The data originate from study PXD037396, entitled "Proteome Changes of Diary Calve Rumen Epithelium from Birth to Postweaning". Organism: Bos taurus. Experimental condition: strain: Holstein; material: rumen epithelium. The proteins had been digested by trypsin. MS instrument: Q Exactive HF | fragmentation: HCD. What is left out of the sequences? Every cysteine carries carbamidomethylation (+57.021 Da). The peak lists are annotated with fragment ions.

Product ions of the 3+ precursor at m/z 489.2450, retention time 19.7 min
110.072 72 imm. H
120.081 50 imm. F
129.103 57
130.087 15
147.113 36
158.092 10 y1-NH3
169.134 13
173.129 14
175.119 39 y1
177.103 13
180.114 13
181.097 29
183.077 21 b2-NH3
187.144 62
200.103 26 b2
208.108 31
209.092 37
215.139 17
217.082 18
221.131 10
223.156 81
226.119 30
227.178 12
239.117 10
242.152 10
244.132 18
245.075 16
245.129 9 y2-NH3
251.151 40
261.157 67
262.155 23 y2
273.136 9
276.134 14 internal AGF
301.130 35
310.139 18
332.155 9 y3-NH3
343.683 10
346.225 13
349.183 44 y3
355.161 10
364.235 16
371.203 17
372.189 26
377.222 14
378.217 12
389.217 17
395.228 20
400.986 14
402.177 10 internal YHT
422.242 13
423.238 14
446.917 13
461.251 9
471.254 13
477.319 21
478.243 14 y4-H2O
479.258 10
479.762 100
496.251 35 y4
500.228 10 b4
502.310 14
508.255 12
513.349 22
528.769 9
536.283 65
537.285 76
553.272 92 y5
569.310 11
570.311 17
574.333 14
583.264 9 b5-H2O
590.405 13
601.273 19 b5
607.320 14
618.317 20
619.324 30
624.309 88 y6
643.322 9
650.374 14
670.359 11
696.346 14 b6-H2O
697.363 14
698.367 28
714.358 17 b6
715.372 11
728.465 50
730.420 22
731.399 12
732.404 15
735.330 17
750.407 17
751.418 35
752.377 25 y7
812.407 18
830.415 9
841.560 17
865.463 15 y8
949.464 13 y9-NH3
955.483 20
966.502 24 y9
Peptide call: AQYHTLQAGFSSR 99%
Molecular formula: C64H96N20O20
Monoisotopic mass: 1464.7110 Da
Error: +1.5 ppm
Explained intensity: 29%
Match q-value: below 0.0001
Order taken from the database: A1-Q2, Y3-H4